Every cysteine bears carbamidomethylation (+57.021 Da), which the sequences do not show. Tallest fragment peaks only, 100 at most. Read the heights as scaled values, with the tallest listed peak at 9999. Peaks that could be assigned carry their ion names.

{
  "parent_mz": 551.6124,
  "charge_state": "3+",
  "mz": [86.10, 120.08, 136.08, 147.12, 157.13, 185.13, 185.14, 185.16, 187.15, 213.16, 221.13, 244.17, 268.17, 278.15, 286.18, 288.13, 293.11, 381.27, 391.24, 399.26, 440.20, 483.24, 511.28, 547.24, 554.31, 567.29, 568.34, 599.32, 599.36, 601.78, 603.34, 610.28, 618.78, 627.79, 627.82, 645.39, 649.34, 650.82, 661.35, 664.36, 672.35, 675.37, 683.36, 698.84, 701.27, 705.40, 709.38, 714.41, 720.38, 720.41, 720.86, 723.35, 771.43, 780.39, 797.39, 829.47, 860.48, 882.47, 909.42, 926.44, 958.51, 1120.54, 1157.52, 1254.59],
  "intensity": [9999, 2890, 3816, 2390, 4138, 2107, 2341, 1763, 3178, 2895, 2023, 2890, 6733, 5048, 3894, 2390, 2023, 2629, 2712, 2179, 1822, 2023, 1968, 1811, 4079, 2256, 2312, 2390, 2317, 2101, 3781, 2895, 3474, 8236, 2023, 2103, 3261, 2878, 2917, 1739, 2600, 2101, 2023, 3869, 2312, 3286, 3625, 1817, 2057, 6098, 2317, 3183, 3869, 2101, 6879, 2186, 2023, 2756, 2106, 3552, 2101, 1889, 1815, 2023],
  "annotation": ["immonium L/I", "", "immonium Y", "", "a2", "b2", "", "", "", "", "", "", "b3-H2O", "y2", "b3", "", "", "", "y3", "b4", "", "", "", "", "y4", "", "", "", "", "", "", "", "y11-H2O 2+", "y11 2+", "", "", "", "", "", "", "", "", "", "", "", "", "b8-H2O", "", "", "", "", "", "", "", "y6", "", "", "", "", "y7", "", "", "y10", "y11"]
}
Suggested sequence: ALTLPGSSENEYIMK
Match confidence: 0.99
PTMs: none
Formula: C72H117N17O25S
Calculated monoisotopic mass: 1651.8127 Da
Mass error: +1.6 ppm
Cleavages seen: 9 of 14
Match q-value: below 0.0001
Neutral mass: 1651.815 Da

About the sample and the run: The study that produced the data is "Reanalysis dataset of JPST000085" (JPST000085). Sampled organism(s): Homo sapiens. Enzymatic digestion was performed using trypsin. Data acquired on TripleTOF 5600.